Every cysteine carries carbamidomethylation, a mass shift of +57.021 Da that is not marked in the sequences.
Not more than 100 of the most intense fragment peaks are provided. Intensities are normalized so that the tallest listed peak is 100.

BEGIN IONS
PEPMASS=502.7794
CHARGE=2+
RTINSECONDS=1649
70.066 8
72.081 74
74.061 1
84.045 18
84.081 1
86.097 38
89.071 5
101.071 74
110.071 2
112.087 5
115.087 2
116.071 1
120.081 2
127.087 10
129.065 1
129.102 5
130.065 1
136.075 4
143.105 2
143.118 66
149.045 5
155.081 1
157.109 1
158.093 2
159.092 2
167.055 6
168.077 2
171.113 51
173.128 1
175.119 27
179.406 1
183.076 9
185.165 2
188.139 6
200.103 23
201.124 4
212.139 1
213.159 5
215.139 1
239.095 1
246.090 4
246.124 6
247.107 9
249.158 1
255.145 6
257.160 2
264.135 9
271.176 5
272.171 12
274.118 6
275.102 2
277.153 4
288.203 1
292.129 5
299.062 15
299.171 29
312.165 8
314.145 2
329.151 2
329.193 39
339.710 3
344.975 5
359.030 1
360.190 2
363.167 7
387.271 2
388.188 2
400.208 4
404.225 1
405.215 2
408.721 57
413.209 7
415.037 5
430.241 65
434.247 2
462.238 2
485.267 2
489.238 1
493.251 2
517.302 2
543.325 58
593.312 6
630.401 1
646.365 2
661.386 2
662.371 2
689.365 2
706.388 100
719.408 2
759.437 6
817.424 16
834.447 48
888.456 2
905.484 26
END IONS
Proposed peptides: {"VAQYLTGPR": 0.99}
Modifications: none
Formula: C45H73N13O13
Monoisotopic mass: 1003.5451 Da
Precursor mass error: -0.8 ppm
Bonds covered: 8 of 8
From protein: Glucose-1-phosphate cytidylyltransferase (CDP-glucose pyrophosphorylase) (FRAAL6241, Q0RCG1)
Observed mass: 1003.544 Da
Order not fixed by the main ion series: none
Annotated peaks: 70.066 immonium P | 72.081 immonium V | 74.061 immonium T | 84.045 immonium Q-NH3 | 86.097 immonium L/I | 101.071 immonium Q | 112.087 immonium R-NH3 | 127.087 int(GP-CO) | 136.075 immonium Y | 143.118 a2 | 155.081 int(GP) | 157.109 y1-H2O | 158.093 y1-NH3 | 171.113 b2 | 175.119 y1 | 200.103 int(AQ) | 215.139 int(LT) | 249.158 int(YL-CO) | 255.145 y2-NH3 | 264.135 int(QY-CO) | 271.176 a3 | 272.171 y2 | 277.153 int(YL) | 292.129 int(QY) | 299.171 b3 | 312.165 y3-NH3 | 329.193 y3 | 363.167 int(AQY) | 405.215 int(QYL) | 408.721 y7-H2O 2+ | 430.241 y4 | 462.238 b4 | 543.325 y5 | 689.365 y6-NH3 | 706.388 y6 | 817.424 y7-NH3 | 834.447 y7 | 888.456 y8-NH3 | 905.484 y8

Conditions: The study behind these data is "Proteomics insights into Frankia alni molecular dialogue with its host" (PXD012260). organism=Frankia alni ACN14a. Proteins briefly run into SDS-PAGE, excised as a single band, trypsin-digested; peptides analysed by nanoLC-MS/MS on a Q Exactive HF. Conditions of this sample: strain: ACN14a. Proteolysis: trypsin.